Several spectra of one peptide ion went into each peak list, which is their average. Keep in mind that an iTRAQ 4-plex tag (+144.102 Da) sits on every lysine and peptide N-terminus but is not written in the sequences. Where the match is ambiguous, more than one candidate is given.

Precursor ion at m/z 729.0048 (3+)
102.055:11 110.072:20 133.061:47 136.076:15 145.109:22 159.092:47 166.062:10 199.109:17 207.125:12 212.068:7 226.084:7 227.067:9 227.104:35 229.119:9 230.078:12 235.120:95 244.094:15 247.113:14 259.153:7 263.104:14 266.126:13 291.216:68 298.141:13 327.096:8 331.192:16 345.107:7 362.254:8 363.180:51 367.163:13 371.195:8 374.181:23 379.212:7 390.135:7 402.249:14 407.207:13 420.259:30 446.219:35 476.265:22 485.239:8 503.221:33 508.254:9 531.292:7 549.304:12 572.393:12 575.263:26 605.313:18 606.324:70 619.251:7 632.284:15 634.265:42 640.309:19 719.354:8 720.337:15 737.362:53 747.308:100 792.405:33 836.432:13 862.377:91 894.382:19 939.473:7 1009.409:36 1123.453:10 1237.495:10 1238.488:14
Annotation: 862.377 (b6) | 606.324 (y4) | 291.216 (y1) | 159.092 (immonium W) | 634.265 (b4) | 503.221 (b3) | 792.405 (y5) | 420.259 (y2) | 374.181 (b2) | 145.109 (whole tag) | 402.249 (y2-H2O) | 298.141 (internal PEA) | 549.304 (y3) | 102.055 (immonium E) | 259.153 (b1) | 531.292 (y3-H2O) | 939.473 (y6)
Peptide: NDEMLDPEASFWGEEK
Confidence: 0.99
Not ruled out: none found
Modifications: only the fixed ones
Elemental formula: C90[13C]6H141N21[15N]2O33S
Matched intensity: 36%
Residues whose order the peaks leave open: L5-D6, P7-S10

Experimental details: Sampled organism(s): Plasmodium falciparum. The technique used to fragment the peptides was HCD.